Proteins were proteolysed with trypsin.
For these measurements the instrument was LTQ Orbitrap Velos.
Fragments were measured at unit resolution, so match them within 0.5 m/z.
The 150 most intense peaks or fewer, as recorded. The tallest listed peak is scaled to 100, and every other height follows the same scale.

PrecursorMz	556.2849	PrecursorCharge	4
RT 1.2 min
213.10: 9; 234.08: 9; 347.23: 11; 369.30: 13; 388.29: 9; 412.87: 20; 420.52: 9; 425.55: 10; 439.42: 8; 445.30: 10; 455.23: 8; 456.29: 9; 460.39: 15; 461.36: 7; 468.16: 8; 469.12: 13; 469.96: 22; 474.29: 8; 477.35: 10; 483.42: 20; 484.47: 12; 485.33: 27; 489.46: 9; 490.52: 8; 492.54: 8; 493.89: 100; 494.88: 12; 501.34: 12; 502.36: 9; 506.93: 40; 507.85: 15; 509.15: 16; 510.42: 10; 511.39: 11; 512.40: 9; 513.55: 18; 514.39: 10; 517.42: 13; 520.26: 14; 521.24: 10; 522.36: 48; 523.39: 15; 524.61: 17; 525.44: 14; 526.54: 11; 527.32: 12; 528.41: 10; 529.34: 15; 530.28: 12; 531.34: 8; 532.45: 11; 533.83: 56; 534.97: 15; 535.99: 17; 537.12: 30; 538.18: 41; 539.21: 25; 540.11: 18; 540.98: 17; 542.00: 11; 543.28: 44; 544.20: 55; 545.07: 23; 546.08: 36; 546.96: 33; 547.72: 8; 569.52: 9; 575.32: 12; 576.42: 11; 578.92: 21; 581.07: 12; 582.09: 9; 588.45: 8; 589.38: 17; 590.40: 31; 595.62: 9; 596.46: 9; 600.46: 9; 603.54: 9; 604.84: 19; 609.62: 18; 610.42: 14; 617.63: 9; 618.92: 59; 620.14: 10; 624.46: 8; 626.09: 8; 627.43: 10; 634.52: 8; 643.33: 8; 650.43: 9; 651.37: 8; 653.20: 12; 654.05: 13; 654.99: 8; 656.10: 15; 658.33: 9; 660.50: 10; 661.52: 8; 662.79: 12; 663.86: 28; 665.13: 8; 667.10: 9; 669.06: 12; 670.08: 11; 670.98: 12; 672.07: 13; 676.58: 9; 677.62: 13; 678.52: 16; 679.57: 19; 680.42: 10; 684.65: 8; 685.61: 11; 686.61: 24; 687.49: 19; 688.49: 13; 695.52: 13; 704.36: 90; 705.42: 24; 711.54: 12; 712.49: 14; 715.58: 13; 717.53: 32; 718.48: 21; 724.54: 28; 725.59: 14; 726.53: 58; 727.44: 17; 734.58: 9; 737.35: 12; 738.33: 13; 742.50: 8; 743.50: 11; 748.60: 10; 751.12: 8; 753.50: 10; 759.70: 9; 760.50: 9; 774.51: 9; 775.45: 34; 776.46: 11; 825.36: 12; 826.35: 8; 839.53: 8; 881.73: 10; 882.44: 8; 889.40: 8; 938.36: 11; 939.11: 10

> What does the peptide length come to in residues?
The peptide is 21 residues long.

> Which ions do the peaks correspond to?
y2 +SK	234.08
y3 +L	347.23
y4 +L	460.39
y5 +E	589.38
y6 +D	704.36
y7 +A	775.45
y8 +N	889.40
y9 2+ +P	493.89
y10 2+ +G	522.36
y11 2+ +L	578.92
y12 2+ +E	643.33
y14 2+ +LS	743.50
b7	737.35
b10 2+ +LSE	533.83
b11 2+ +L	590.40
b12 2+ +G	618.92
b14 2+ +PN	724.54
y6 isotope	705.42
y7 isotope	776.46

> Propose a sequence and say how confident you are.
ISHGQVDLSELGPNADELLSK, probability 0.99